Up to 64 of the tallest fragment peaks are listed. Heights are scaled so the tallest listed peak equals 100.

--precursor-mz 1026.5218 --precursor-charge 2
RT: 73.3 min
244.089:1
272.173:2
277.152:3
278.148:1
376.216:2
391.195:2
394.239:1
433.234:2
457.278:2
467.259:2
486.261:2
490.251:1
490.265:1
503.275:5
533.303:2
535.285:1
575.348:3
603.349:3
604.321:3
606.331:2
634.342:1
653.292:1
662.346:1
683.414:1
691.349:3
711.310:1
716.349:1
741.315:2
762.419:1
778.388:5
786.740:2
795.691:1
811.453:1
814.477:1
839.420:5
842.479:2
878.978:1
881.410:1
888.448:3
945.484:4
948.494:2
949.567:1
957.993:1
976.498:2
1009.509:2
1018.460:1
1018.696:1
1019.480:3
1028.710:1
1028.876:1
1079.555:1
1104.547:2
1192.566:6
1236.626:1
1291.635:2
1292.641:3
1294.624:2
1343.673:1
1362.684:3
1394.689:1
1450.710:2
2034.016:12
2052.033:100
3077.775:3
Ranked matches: {"YLVGGLGTVDEGLSSTENLK": "confident, 99%"}
Formula: C89H146N22O33 | Theoretical neutral mass: 2051.0423 Da | Bond coverage: 12 of 19 | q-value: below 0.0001 | Taxon: Bos taurus | Precursor neutral mass: 2051.029 Da | Order taken from the database: Y1-L2, G7-T8, D10-E11, G12-L13, E17-K20
Assigned peaks: 2052.033 parent | 1192.566 y11 | 778.388 y7 | 503.275 y4 | 888.448 y18++ | 603.349 b6 | 575.348 a6 | 691.349 y6 | 604.321 y5 | 277.152 b2 | 1292.641 y12 isotope | 376.216 b3 | 948.494 y9 | 1104.547 b11 | 1291.635 y12 | 433.234 b4 | 842.479 b9-H2O | 486.261 y4-NH3 | 490.265 b5 | 716.349 y14-H2O++ | 1343.673 b14-H2O

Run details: Sample source (organism): Bos taurus. Conditions of this sample: strain: Holstein (donor dams); material: pooled embryos; setting: developed in vivo; time: blastocyst. Digestion: trypsin. Instrument | timsTOF Pro.